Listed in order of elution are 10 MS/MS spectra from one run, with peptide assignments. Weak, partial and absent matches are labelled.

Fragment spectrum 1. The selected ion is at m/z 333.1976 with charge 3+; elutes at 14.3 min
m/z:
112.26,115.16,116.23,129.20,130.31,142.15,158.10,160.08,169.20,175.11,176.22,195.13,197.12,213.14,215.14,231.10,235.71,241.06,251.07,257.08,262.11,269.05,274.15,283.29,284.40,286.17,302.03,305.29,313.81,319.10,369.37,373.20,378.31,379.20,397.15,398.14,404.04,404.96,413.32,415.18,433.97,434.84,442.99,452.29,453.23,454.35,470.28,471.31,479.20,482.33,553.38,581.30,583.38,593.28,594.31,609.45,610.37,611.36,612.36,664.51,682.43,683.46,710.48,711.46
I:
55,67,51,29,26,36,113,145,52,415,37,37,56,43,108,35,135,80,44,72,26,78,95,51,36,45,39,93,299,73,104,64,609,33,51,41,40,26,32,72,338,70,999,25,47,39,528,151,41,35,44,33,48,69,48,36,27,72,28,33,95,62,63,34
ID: IEERPVVR - 99%
What each peak is: y1-NH3 at 158.10, y1 at 175.11, a2 at 215.14, y4^2 at 235.71, y2 at 274.15, y5^2 at 313.81, y6-H2O^2 at 369.37, y3 at 373.20, y6^2 at 378.31, y7-H2O^2 at 433.97, y7^2 at 442.99, y4 at 470.28, y4 M+1 at 471.31

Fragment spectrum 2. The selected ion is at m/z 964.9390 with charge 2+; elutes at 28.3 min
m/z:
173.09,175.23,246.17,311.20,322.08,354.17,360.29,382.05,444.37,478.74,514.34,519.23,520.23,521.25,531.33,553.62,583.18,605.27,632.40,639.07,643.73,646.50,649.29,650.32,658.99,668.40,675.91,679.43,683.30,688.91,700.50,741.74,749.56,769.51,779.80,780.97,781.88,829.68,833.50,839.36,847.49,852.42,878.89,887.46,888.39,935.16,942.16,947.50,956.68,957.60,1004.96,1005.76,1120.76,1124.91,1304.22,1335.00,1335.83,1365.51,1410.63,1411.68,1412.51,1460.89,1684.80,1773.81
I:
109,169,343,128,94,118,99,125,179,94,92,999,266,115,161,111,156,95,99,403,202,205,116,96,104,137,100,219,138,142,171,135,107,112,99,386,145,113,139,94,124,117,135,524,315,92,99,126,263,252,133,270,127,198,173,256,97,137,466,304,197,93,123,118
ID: no confident match

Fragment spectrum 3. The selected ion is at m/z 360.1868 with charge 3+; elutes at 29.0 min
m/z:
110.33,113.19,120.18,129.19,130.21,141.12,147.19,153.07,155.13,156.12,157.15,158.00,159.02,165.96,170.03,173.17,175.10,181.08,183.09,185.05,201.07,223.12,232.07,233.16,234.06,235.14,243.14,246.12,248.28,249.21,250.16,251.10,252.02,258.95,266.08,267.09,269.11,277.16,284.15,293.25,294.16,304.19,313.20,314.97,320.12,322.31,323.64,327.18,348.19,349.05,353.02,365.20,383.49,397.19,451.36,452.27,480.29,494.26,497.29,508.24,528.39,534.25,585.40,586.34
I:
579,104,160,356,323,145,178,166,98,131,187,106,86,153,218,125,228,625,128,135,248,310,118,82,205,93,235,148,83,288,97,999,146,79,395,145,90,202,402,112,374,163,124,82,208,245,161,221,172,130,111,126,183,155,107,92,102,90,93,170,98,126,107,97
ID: unassigned

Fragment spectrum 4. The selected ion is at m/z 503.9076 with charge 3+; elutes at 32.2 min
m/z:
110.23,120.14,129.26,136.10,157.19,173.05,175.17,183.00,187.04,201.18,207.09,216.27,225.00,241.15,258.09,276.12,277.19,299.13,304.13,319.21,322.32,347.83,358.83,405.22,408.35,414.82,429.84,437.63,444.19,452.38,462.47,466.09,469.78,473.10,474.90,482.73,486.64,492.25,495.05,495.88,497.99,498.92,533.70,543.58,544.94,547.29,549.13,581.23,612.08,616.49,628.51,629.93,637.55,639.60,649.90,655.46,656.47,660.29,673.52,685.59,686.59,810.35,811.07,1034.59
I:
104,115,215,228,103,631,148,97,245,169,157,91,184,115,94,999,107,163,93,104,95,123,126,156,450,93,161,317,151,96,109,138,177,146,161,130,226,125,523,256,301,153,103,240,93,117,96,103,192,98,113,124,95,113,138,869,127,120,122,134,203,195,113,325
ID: SISHFEDRFDTR - 99%
What each peak is: immonium H at 110.23, immonium F at 120.14, y1-H2O at 157.19, a2 at 173.05, y1 at 175.17, b2 at 201.18, y2 at 276.12, y5^2 at 347.83, y6^2 at 405.22, y9^3 at 408.35, y10^3 at 437.63, y7^2 at 469.78, b8^2 at 486.64, precursor-H2O^3 at 497.99, y8^2 at 543.58, y9^2 at 612.08, y10^2 at 655.46

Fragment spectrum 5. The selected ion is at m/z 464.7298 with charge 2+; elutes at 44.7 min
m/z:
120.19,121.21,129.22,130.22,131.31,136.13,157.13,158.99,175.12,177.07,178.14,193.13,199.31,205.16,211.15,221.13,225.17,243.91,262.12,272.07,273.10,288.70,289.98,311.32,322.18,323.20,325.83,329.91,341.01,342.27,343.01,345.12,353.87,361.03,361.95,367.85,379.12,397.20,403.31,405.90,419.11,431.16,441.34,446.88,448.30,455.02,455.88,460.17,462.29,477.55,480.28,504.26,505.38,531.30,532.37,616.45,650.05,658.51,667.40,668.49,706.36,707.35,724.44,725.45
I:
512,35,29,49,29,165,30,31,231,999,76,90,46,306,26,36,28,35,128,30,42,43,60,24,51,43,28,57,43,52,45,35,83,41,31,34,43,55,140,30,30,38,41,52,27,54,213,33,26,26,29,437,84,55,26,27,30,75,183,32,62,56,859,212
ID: GFTLGYDR - 30%
What each peak is: immonium F at 120.19, immonium Y at 136.13, y1-H2O at 157.13, y1 at 175.12, a2 at 177.07, b2 at 205.16, y2-NH3 at 273.10, y6-H2O^2 at 353.87, b4 at 419.11, precursor-H2O^2 at 455.88, y6-H2O at 706.36, y6 at 724.44, y6 M+1 at 725.45

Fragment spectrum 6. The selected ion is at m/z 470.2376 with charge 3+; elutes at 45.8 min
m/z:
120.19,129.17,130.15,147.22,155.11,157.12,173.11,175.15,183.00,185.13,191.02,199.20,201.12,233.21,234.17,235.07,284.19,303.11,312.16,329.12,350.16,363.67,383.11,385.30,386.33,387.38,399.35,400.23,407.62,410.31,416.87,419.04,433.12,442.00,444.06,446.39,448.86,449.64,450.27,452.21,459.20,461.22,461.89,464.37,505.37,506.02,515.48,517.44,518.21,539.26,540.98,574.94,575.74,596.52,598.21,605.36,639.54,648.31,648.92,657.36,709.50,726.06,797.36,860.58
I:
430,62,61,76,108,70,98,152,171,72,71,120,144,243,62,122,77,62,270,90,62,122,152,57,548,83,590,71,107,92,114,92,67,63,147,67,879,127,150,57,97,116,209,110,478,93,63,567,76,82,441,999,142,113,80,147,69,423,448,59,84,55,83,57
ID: IFDFDSGARPGAR - 98%
What each peak is: immonium F at 120.19, y1-H2O at 157.12, y1 at 175.15, a2 at 233.21, y3 at 303.11, y8^2 at 386.33, y9^2 at 444.06, precursor-H2O^3 at 464.37, b9^2 at 505.37, y10^2 at 517.44, y5-NH3 at 539.26, y11^2 at 574.94, y12^2 at 648.31

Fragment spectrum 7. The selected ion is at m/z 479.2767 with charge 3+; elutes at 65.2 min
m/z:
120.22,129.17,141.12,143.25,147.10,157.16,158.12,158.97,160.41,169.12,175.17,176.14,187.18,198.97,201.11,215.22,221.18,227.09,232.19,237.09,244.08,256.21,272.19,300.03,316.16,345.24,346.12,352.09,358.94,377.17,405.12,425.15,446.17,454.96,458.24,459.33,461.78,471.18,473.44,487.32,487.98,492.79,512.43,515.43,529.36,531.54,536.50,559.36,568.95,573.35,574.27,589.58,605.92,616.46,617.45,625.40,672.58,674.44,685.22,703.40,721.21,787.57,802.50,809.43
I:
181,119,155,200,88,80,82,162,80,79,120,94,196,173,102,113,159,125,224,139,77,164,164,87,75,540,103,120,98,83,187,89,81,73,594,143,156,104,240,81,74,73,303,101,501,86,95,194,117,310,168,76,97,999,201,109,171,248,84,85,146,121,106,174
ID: ADIITLHVPLTDK - 98%
What each peak is: y1-H2O at 129.17, y1 at 147.10, b2-H2O at 169.12, b2 at 187.18, y2-H2O at 244.08, a3 at 272.19, y3-H2O at 345.24, y8^2 at 461.78, precursor-H2O^3 at 473.44, y9^2 at 512.43, y10^2 at 568.95, y5 at 573.35, y11-H2O^2 at 616.46, y11^2 at 625.40, y6 at 672.58, y7 at 809.43

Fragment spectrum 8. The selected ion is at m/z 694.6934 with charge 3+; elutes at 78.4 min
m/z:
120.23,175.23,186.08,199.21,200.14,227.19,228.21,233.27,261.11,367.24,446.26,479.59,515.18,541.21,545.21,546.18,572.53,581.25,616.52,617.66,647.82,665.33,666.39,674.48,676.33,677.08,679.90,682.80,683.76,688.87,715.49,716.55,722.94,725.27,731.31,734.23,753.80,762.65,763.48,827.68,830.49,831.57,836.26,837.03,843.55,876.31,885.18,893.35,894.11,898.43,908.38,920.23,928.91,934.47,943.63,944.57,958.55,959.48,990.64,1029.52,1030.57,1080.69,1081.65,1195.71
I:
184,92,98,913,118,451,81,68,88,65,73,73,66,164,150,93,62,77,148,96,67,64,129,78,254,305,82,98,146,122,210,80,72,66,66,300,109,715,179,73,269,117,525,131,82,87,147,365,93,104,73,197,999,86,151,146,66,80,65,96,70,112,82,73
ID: LIANFGNGVDHIDVAGALER picked at isotope +1 - 90%
What each peak is: immonium F at 120.23, y1 at 175.23, a2 at 199.21, b2 at 227.19, y10^2 at 541.21, y5 at 545.21, y6 or b6 at 616.52, y12^2 at 647.82, y13^2 at 676.33, b13^2 at 683.76, y7 at 715.49, y7 M+1 at 716.55, y8 at 830.49, y8 M+1 at 831.57, y9 at 943.63, y10 at 1080.69, y10 M+1 at 1081.65, y11 at 1195.71

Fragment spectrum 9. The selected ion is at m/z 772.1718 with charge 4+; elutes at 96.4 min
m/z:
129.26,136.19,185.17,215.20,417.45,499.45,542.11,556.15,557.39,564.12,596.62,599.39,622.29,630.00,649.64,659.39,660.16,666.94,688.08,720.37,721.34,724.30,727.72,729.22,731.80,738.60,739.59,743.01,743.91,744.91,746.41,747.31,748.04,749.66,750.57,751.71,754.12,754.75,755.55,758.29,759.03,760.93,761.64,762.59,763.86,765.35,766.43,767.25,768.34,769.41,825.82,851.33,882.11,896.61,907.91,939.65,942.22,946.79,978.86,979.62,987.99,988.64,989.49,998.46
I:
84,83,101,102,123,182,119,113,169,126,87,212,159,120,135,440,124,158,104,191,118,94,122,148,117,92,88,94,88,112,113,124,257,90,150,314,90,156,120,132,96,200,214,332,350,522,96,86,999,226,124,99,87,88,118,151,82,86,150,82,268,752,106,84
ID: unidentified

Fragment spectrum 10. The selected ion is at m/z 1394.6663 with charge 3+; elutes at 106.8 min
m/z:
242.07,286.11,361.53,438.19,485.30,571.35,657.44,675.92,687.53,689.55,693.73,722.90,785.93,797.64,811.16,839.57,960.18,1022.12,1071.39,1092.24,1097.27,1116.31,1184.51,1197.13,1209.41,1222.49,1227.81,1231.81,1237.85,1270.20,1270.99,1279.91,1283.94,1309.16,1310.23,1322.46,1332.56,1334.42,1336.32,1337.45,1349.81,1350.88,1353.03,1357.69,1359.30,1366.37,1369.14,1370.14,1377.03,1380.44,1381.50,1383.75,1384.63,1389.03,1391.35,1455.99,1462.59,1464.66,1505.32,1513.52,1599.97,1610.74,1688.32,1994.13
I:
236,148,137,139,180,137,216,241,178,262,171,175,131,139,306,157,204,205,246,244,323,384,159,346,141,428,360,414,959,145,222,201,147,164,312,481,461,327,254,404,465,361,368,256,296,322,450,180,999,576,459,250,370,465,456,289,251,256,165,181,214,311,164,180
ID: unassigned

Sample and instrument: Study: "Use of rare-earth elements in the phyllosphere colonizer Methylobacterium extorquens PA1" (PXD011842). The material is from Methylorubrum extorquens PA1. The proteins had been digested by trypsin. Instrument: Orbitrap Fusion; fragmentation: HCD. Fragments were measured at unit resolution, so match them within 0.5 m/z.